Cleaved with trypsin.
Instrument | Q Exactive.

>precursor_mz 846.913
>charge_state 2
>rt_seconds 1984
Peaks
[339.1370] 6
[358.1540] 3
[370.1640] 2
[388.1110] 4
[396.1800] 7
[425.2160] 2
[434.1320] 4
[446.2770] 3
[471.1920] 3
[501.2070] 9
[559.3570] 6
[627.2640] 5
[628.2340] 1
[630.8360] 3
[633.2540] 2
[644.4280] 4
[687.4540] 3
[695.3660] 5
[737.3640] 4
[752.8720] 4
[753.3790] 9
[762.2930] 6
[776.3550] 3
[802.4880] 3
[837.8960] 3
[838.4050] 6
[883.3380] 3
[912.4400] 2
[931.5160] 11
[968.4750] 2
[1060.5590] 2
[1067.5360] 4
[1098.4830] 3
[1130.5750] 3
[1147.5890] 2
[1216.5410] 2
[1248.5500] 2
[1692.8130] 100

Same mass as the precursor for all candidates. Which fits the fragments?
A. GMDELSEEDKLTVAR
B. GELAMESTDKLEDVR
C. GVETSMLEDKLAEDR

Option A: GMDELSEEDKLTVAR. Series b and y, matched ions: 12 for A, 0 for B and 0 for C.

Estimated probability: 99%
Fragment matches:
m/z 446.28: y4
m/z 559.36: y5
m/z 687.45: y6
m/z 802.49: y7
m/z 931.52: y8
m/z 1060.56: y9
m/z 1147.59: y10
m/z 630.84: y11^2
m/z 695.37: y12^2
m/z 752.87: y13^2
m/z 633.25: b6
m/z 762.29: b7
m/z 1130.58: y10-NH3
m/z 837.90: parent-H2O^2
m/z 838.41: parent-NH3^2
m/z 1692.81: parent